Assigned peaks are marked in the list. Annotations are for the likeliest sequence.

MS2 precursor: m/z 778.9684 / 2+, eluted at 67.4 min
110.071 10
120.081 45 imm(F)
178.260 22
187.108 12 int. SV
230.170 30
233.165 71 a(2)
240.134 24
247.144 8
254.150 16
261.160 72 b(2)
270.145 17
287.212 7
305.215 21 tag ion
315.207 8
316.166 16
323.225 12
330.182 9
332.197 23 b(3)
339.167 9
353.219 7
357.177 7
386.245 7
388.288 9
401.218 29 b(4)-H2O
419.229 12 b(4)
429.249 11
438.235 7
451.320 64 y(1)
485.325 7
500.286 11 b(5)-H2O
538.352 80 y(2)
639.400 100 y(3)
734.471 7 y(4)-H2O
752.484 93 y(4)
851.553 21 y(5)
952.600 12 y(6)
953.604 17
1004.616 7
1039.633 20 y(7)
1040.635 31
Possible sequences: {"FLASVSTVLTSK[TMTpro]": "50%", "FIASVSTVLTSK[TMTpro]": "50%"}
Precursor neutral mass: 1555.922 Da

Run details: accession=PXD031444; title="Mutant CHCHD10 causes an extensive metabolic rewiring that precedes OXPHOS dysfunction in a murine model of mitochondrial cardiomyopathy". The sample is from Mus musculus. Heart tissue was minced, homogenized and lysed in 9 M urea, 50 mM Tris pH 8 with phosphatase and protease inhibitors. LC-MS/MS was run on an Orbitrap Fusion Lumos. Recorded for this sample: material: heart. The proteins were cleaved with trypsin. Fragment spectra were generated by HCD and measured on Orbitrap Fusion Lumos.